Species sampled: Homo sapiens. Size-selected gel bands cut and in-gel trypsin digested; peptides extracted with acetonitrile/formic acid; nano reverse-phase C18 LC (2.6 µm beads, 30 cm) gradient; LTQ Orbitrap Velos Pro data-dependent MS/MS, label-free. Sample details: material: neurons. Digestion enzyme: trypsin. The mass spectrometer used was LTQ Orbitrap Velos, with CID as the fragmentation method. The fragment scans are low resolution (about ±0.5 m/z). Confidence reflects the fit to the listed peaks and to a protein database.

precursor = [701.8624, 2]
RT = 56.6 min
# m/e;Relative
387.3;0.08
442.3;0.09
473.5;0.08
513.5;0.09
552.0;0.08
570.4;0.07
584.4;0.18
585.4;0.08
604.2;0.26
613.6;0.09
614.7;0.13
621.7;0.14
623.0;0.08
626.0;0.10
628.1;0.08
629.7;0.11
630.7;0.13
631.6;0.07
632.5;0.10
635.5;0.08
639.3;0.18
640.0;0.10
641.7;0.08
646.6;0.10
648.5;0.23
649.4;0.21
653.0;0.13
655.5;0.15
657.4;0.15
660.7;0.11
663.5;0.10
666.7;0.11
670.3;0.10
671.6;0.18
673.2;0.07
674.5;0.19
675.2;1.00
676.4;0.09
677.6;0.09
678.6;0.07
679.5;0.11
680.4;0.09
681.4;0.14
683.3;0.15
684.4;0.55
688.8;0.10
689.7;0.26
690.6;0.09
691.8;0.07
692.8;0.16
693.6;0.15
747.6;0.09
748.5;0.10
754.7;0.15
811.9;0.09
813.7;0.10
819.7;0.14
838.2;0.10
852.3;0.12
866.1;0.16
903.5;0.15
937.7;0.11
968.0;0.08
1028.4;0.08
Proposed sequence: AAEAVAAAVGTGATTAA
Estimated probability: 75%
Close rivals: anything else (25%)
Observed mass: 1401.710 Da
Interpreted peaks:
m/z 649.4: y8+
m/z 748.5: y9+
m/z 819.7: y10+
m/z 442.3: b5+
m/z 513.5: b6+
m/z 584.4: b7+
m/z 655.5: b8+
m/z 585.4: b7+ M+1